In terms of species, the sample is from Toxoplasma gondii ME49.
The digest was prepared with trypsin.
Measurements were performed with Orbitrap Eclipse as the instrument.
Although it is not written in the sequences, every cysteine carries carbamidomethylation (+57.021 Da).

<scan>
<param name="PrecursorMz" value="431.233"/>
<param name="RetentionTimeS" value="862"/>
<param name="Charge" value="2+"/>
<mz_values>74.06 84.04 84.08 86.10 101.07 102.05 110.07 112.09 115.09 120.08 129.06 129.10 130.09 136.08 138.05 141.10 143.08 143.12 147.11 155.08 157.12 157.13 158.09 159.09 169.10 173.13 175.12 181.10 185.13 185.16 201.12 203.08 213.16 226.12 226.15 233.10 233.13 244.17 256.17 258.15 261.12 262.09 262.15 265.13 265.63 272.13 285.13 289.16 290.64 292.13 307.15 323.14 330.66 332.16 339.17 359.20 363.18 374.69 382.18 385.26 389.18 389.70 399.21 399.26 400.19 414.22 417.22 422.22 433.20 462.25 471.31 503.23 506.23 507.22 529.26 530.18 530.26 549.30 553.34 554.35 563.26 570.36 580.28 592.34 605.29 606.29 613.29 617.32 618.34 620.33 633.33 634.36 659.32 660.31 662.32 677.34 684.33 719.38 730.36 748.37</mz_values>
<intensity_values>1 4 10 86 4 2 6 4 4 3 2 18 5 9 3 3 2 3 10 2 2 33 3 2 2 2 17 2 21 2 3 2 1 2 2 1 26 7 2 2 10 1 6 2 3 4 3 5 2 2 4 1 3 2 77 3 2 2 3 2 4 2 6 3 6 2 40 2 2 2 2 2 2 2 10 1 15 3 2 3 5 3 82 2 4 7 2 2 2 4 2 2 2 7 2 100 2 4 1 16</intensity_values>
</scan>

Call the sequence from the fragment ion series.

The neutral mass of the precursor (m/z 431.233, 2+) is 860.451 Da.

Stepping through the y ions from the C-terminus, beginning from water plus a proton (19.018):
y1 175.12: +156.10 = R
y2 289.16: +114.04 = N
y3 417.22: +128.06 = Q
y4 580.28: +163.06 = Y
y5 677.34: +97.06 = P
y6 748.37: +71.03 = A
Mass difference, last y ion to MH+: 113.09 = L/I

Match: IAPYQNR, calculated mass 860.450 Da. Note that the steps do not separate L from I.

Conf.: 99%
Identified fragments: Q-NH3 immonium 84.04; L/I immonium 86.10; Q immonium 101.07; R-NH3 immonium 112.09; Y immonium 136.08; internal AP-CO 141.10; a2+ 157.13; y1-NH3+ 158.09; internal AP 169.10; y1+ 175.12; b2+ 185.13; internal PY-CO 233.13; internal PY 261.12; y2-NH3+ 272.13; y2+ 289.16; y4++ 290.64; internal YQ 292.13; y5-NH3++ 330.66; internal APY 332.16; y5++ 339.17; y6++ 374.69; internal PYQ 389.18; y3-H2O+ 399.21; y3-NH3+ 400.19; y3+ 417.22; internal PYQN 503.23; y4-NH3+ 563.26; y4+ 580.28; y5-NH3+ 660.31; y5+ 677.34; y6+ 748.37